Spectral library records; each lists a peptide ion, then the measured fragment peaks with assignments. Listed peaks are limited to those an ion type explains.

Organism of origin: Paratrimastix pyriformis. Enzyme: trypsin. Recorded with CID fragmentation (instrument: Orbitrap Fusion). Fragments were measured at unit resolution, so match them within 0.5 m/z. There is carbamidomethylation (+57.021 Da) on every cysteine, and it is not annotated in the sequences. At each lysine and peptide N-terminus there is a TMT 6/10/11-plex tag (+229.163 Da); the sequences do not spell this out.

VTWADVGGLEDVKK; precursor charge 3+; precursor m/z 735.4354
[329.4, 11] [b1+],
[376.3, 28] [y1+],
[377.4, 6] [y1+ 13C],
[430.4, 12] [b2+],
[588.4, 6] [a3+],
[616.6, 13] [b3+],
[652.5, 18] [y8++],
[687.5, 8] [b4+],
[702.0, 100] [y9++],
[729.6, 9] [precursor-H2O+++],
[759.4, 15] [y10++],
[795.0, 17] [y11++],
[802.3, 49] [b5+],
[803.5, 10] [b5+ 13C],
[832.7, 6] [y3+],
[888.0, 17] [y12++],
[915.2, 17] [b13++],
[938.6, 47] [y13++],
[1372.8, 20] [b11+],
[1373.7, 5] [b11+ 13C]
How sure: very high

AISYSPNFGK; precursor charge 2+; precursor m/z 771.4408
[273.3, 9] [a1+],
[301.2, 41] [b1+],
[376.3, 13] [y1+],
[386.4, 16] [a2+],
[414.3, 48] [b2+],
[433.3, 24] [y2+],
[483.2, 12] [b3-H2O+],
[501.3, 41] [b3+],
[580.4, 17] [y3+],
[636.4, 16] [a4+],
[646.3, 20] [b4-H2O+],
[664.4, 35] [b4+],
[694.4, 8] [y4+],
[751.4, 78] [b5+],
[752.4, 6] [b5+ 13C],
[762.6, 72] [precursor-H2O++],
[791.4, 100] [y5+],
[878.4, 71] [y6+],
[879.6, 5] [y6+ 13C],
[934.6, 8] [a7+],
[962.6, 10] [b7+],
[1041.6, 39] [y7+],
[1109.6, 12] [b8+],
[1128.7, 88] [y8+],
[1129.9, 8] [y8+ 13C],
[1166.6, 10] [b9+],
[1241.8, 40] [y9+],
[1242.7, 7] [y9+ 13C]
How sure: very high